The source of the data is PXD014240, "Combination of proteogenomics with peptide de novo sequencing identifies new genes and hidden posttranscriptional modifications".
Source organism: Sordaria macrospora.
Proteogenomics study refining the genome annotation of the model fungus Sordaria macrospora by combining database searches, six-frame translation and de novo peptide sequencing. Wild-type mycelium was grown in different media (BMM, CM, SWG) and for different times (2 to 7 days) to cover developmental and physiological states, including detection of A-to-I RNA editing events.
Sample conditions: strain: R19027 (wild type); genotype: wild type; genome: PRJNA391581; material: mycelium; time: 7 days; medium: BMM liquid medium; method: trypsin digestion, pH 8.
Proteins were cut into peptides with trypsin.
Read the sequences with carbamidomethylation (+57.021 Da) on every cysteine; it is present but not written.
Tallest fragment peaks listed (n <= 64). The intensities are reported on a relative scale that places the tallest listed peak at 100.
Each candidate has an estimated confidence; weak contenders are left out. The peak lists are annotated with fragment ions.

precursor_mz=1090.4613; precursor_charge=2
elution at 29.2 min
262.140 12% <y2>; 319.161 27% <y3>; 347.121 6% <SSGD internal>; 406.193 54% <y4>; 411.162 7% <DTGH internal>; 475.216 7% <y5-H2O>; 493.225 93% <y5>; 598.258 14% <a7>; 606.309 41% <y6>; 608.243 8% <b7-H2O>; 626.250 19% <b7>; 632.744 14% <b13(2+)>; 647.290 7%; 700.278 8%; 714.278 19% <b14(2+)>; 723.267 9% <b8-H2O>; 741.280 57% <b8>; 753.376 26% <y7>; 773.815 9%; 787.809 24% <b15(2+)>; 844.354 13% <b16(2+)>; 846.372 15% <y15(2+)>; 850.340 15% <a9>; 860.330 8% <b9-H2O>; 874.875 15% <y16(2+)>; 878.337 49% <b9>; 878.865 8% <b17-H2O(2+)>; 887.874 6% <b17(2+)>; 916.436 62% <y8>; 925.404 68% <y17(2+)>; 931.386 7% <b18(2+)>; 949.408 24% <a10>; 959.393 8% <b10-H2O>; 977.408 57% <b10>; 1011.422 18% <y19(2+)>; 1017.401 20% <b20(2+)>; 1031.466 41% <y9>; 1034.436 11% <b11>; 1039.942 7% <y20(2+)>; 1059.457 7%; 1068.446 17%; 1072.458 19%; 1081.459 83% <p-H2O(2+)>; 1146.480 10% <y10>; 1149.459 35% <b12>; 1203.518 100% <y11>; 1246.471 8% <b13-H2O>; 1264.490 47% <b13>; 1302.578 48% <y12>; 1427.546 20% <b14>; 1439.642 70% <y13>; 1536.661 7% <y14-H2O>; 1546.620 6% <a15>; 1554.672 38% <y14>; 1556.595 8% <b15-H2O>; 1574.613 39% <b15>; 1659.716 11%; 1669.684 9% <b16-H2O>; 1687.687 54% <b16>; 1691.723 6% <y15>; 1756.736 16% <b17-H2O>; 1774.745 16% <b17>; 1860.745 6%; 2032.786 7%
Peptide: TGGDTGHDHVGDDYFLSSGDK
How sure: 99%
Other contenders: none close
Mods: none | Molecular formula: C91H130N26O37 | Explained intensity: 94% | Bonds covered: 19 of 20 | From protein: Phytanoyl-CoA dioxygenase (SMACR_04372, A0A8S8ZDE0) | Protein positions: 61-81 | Order not shown by the fragments: G3-D4